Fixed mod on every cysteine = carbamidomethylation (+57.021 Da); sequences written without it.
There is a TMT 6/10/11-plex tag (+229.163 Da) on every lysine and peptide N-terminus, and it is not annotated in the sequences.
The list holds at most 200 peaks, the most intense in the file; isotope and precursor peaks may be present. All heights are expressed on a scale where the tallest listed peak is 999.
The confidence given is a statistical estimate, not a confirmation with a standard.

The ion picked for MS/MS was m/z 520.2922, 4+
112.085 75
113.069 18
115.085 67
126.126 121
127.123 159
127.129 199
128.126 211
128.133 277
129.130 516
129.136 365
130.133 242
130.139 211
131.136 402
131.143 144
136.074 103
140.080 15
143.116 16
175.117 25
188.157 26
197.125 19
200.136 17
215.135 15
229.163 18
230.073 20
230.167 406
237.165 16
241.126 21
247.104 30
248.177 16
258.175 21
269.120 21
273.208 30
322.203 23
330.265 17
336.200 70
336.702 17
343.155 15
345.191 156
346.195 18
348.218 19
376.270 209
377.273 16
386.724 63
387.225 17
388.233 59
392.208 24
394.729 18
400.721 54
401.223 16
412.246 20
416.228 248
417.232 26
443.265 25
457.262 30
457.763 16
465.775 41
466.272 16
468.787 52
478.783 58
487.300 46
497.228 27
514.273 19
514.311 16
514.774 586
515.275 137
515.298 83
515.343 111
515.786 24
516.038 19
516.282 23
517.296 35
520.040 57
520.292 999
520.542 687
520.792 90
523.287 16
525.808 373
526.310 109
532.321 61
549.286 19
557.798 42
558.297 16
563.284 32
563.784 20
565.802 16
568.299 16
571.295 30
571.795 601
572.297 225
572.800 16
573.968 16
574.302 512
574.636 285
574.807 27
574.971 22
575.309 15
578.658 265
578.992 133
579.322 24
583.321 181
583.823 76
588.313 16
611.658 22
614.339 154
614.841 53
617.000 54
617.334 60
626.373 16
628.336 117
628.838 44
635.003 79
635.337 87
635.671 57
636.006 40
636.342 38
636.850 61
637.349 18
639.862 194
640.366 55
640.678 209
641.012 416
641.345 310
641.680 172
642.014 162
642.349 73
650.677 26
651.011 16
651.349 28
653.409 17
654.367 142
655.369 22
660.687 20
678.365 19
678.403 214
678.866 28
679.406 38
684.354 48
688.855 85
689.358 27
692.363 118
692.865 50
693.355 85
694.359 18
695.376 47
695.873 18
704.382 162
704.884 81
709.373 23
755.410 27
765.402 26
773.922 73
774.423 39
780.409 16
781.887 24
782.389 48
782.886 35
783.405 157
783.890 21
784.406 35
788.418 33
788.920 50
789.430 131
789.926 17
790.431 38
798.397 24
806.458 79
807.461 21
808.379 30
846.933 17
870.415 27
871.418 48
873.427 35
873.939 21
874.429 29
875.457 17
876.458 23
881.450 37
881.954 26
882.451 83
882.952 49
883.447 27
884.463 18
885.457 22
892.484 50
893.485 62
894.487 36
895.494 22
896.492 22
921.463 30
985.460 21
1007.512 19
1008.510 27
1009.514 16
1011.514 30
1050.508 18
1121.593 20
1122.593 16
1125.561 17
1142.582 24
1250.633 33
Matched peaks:
376.27	y(1) +K
348.22	y(3)^2+ +YR
412.25	y(4)^2+ +Q
468.79	y(5)^2+ +L
525.81	y(6)^2+ +N
583.32	y(7)^2+ +D
639.86	y(8)^2+ +L
704.38	y(9)^2+ +E
578.66	y(12)^3+ +AVR
345.19	b(1) +D
416.23	b(2) +A
515.30	b(3) +V
336.20	b(4)^2+ +R
400.72	b(5)^2+ +E
457.26	b(6)^2+ +L
514.77	b(7)^2+ +D
1142.58	b(8) +N
571.80	b(8)^2+
628.34	b(9)^2+ +L
692.36	b(10)^2+ +Q
568.30	b(12)^3+ +YR
515.34	y(2)-NH3
258.18	y(2)-NH3^2+
678.40	y(3)-NH3
806.46	y(4)-NH3
517.30	y(6)-NH3^2+
695.38	y(9)-H2O^2+
773.92	y(10)-NH3^2+
654.37	b(4)-NH3
783.41	b(5)-NH3
392.21	b(5)-NH3^2+
896.49	b(6)-NH3
1011.51	b(7)-NH3
1125.56	b(8)-NH3
563.28	b(8)-NH3^2+
388.23	a(2)
487.30	a(3)
515.79	precursor-H2O^4+
516.04	precursor-NH3^4+
520.29	precursor^4+
230.07	internal DN
343.16	internal LDN
112.09	immonium R-NH3
136.07	immonium Y
230.17	whole tag
126.13	reporter ion
127.12	reporter ion
127.13	reporter ion
128.13	reporter ion
128.13	reporter ion
129.13	reporter ion
129.14	reporter ion
130.13	reporter ion
130.14	reporter ion
131.14	reporter ion
131.14	reporter ion
336.70	b(4)^2+ iso1
346.20	b(1) iso1
377.27	y(1) iso1
401.22	b(5)^2+ iso1
417.23	b(2) iso1
457.76	b(6)^2+ iso1
515.28	b(7)^2+ iso1
520.54	precursor^4+ iso1
520.79	precursor^4+ iso2
526.31	y(6)^2+ iso1
563.78	b(8)-NH3^2+ iso1
572.30	b(8)^2+ iso1
572.80	b(8)^2+ iso2
578.99	y(12)^3+ iso1
579.32	y(12)^3+ iso2
583.82	y(7)^2+ iso1
628.84	b(9)^2+ iso1
640.37	y(8)^2+ iso1
655.37	b(4)-NH3 iso1
679.41	y(3)-NH3 iso1
692.87	b(10)^2+ iso1
695.87	y(9)-H2O^2+ iso1
704.88	y(9)^2+ iso1
774.42	y(10)-NH3^2+ iso1
784.41	b(5)-NH3 iso1
807.46	y(4)-NH3 iso1
Putative IDs: {"DAVRELDNLQYRK": "99%"}
PTMs: only the fixed ones
Formula: C85[13C]8H154N24[15N]2O27
Explained intensity: 66%
Cleavages seen: 11 of 12
Neutral mass: 2077.140 Da

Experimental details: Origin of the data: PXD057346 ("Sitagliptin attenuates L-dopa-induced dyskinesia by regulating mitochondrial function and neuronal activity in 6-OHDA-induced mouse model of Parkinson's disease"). In terms of species, the sample is from Mus musculus. Sample details: run type: fraction series; material: striatum; mixed conditions: vehicle + L-dopa and sitagliptin + L-dopa; fraction: fraction 01. Enzyme: trypsin. Recorded with HCD fragmentation (instrument: Orbitrap Exploris 240).